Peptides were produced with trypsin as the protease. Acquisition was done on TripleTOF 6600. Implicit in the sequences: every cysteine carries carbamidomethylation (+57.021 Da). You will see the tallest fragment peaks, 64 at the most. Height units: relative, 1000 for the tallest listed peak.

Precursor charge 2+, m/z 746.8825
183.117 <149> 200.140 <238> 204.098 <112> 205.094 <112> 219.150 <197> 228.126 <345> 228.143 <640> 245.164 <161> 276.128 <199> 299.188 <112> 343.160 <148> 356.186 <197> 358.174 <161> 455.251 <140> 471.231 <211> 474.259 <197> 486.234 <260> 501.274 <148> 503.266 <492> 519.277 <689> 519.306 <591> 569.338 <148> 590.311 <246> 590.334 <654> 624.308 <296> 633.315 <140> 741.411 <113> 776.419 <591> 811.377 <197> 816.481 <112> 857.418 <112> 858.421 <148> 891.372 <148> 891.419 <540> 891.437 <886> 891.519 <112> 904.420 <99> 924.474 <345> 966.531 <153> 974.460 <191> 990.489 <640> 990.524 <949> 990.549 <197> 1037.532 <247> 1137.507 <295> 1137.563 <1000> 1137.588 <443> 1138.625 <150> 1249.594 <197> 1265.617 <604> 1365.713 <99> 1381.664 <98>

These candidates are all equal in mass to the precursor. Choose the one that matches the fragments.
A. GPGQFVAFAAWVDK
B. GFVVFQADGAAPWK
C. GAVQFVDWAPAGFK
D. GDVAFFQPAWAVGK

Answer C: GAVQFVDWAPAGFK.

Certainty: 0.99
Fragment assignments: {"200.140": "a3", "356.186": "b4", "486.234": "b5-NH3", "503.266": "b5", "590.334": "y6", "624.308": "y11-H2O²⁺", "633.315": "y11²⁺", "776.419": "y7", "891.437": "y8", "974.460": "b9", "990.489": "y9", "1137.563": "y10", "1265.617": "y11"}